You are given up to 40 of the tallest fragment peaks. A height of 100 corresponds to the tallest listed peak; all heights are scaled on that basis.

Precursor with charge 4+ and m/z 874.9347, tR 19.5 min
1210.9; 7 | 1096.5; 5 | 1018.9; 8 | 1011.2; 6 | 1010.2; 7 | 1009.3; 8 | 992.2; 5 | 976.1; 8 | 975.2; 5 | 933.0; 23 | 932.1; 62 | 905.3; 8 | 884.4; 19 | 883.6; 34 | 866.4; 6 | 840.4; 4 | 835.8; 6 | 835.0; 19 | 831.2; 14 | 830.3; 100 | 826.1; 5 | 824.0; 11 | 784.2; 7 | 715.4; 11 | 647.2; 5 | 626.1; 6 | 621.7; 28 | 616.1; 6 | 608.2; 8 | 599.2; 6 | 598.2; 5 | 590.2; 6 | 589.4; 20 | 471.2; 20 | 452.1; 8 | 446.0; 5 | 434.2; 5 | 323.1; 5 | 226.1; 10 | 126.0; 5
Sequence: GLTDNDPAPQPPQESSPPPAAPHVQQQQIPAQR
Match probability: 0.90
Mods: none
Chemical formula: C150H234N46O51
Calculated mass: 3495.7131 Da
Explained intensity: 69%
Cleavages seen: 11 of 32
Neutral mass: 3495.710 Da
Stretches of unproven order: G1-D6, P7-A8, P9-Q10, P11-E14, P19-A21, P22-V24, Q27-I29, P30-R33
Annotation: 830.3 is y23^3+, 932.1 is y17^2+, 883.6 is y16^2+, 621.7 is y17^3+, 589.4 is y16^3+, 471.2 is y4, 835.0 is y15^2+, 715.4 is y12^2+, 824.0 is y23-18^3+, 905.3 is y25^3+, 1018.9 is y19^2+, 1009.3 is b10, 784.2 is b8, 866.4 is b17^2+, 599.2 is b6-17, 616.1 is b6, 1096.5 is y9, 992.2 is b10-17, 840.4 is y7

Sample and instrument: Species listed for the study: Drosophila melanogaster and Homo sapiens. Conditions of this sample: strain: S2. Enzymatic digestion was performed using trypsin. Acquired on Orbitrap Fusion. Expect fragment mass errors of up to 0.5 m/z.